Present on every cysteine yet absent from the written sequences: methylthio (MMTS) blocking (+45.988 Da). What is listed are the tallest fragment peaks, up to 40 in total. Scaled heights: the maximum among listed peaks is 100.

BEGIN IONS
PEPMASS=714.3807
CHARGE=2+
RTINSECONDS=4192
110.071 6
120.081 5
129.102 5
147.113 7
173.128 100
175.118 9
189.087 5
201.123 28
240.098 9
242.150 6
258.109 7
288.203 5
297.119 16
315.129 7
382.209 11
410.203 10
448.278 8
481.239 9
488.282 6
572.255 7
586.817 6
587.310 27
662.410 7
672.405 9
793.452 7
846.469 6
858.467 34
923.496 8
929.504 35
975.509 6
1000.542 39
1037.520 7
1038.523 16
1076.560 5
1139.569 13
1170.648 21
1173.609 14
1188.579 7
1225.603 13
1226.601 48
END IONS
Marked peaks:
y1+ +R 175.118
y2+ +I 288.203
y4+ +AE 488.282
y6+ +AI 672.405
y8+ +GE 858.467
y9+ +A 929.504
y10+ +A 1000.542
y12+ +GL 1170.648
b2+ +EQ 258.109
b3+ +G 315.129
b2-H2O+ 240.098
b3-H2O+ 297.119
b4-H2O+ 410.203
b5-H2O+ 481.239
internal GLA 242.150
Peptide candidates:
  EQGLAAGEAIAEIR (confidence 0.99)
Formula: C60H102N18O22
Calculated monoisotopic mass: 1426.7416 Da
Precursor error: +3.7 ppm
Matched intensity: 37%
From protein: Dual specificity protein phosphatase 23 (Dusp23, D3ZRL3)
Protein positions: 113-126
Protein's organism: Rattus norvegicus
Observed mass: 1426.747 Da
Probable second peptide in the scan: SISTDEMTLSTLK [z=2] - y1+ 147.113, b2+ 201.123, y4+ 448.278, y6+ 662.410, y7+ 793.452, y9+ 1037.520, y11+ 1225.603

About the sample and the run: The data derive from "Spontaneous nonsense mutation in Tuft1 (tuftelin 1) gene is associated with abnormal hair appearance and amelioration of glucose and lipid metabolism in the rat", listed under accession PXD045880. Species: Rattus norvegicus. Sample details: strain: BXH6 recombinant inbred; material: liver; genotype: Tuft1 nonsense mutant. Protease: trypsin. Instrument: Orbitrap Exploris 480; fragmentation: HCD.